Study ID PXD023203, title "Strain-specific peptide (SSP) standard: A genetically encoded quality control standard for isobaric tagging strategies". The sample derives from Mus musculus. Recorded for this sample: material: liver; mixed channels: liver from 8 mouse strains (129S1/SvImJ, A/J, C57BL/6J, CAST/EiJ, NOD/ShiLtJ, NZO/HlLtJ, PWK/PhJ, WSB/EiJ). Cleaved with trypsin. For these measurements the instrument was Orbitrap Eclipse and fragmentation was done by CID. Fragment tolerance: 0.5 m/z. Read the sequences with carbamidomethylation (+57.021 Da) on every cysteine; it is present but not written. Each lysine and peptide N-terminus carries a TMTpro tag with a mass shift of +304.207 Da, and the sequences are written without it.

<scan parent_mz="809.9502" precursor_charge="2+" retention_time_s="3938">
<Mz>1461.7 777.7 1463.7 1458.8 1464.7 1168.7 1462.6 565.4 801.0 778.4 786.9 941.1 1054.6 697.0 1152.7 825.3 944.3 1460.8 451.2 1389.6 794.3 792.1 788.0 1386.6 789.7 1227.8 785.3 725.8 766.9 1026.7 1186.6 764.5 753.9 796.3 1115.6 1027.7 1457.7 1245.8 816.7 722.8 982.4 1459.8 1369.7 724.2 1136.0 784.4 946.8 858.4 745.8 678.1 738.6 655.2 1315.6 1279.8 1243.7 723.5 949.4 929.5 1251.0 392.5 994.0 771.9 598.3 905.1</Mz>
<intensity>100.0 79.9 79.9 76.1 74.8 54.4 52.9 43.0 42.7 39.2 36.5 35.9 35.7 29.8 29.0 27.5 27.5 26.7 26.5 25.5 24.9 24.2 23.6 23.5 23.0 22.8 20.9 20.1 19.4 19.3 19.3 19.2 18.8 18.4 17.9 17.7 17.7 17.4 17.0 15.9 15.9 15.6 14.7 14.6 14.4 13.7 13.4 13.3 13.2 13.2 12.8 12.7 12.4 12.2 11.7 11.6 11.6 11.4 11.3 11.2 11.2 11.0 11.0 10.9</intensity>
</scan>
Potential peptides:
- SGTS[+27.9949]EFLNK (prob. 0.50)
- SGT[+27.9949]SEFLNK (prob. 0.30)
Neutral mass: 1617.886 Da
Assigned peaks for the leading candidate: 1168.7 = b8, 565.4 = y2, 801.0 = parent-H2O^2, 1054.6 = b7, 1152.7 = y7-H2O, 825.3 = y4, 451.2 = y1, 794.3 = b5, 1227.8 = y8